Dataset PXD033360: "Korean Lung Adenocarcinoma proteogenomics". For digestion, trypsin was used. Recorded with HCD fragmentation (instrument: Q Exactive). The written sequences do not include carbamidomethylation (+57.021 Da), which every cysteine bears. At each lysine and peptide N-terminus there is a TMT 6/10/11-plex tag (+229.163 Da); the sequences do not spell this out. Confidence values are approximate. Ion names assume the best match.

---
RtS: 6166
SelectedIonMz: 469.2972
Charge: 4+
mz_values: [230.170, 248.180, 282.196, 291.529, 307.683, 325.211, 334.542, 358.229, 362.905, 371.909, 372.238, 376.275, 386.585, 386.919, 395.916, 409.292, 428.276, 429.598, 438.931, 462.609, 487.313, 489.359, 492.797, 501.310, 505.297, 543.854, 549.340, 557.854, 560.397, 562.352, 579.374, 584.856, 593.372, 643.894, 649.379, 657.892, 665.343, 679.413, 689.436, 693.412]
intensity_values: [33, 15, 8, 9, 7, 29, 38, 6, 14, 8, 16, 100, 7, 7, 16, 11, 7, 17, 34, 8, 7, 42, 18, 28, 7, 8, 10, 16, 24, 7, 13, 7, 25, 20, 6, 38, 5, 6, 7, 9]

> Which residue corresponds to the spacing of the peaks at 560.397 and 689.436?
The spacing comes out at 129.039. That corresponds to glutamate (E), residue mass 129.043.

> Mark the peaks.
whole tag	230.170
b3+++	291.529
b4+++	334.542
b5+++	372.238
y1+	376.275
b6+++	395.916
b3-NH3++	428.276
b7+++	438.931
b8+++	462.609
y2+	489.359
b4-NH3++	492.797
b4++	501.310
b5-NH3++	549.340
b5++	557.854
y3+	560.397
b6-NH3++	584.856
b6++	593.372
b7-NH3++	649.379
b7++	657.892
y4+	689.436
b8++	693.412

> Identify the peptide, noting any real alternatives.
RKEELAEALK (99%)

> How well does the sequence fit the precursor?
A theoretical m/z of 469.2974 puts the error at -0.4 ppm.

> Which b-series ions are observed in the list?
b3, b4, b5, b6, b7 and b8.